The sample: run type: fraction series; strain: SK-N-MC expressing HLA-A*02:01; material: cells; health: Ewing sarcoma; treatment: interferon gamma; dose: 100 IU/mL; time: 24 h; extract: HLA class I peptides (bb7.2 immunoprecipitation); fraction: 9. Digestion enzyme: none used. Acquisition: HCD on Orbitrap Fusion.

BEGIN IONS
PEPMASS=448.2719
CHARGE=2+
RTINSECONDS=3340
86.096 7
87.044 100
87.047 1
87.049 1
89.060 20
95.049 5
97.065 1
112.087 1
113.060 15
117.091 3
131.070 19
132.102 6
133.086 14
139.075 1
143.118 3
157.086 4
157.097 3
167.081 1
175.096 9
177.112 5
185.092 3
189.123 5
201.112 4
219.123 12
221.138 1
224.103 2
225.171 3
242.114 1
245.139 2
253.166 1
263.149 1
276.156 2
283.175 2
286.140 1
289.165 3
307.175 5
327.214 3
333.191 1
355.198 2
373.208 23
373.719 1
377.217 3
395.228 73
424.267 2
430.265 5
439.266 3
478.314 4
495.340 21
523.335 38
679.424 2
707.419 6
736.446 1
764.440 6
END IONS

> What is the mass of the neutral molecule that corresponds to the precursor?
894.529 Da [(m/z − 1.00728) × 2].

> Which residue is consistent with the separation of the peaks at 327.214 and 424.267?
Spacing 97.053 -> proline (P), residue mass 97.053.

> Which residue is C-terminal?
Leucine or isoleucine (L/I)

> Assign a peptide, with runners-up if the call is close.
RLGPVPSGL - 99%

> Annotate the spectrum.
| m/z | ion |
|---|---|
| 86.10 | immonium L/I |
| 112.09 | immonium R-NH3 |
| 132.10 | y1 |
| 189.12 | y2 |
| 224.10 | internal PSG-H2O |
| 242.11 | internal PSG |
| 253.17 | b2-NH3 |
| 276.16 | y3 |
| 327.21 | b3 |
| 355.20 | y4-H2O |
| 373.21 | y4 |
| 373.72 | b8-H2O++ |
| 424.27 | b4 |
| 439.27 | p-H2O++ |
| 495.34 | a5 |
| 523.34 | b5 |
| 679.42 | a7 |
| 707.42 | b7 |
| 736.45 | a8 |
| 764.44 | b8 |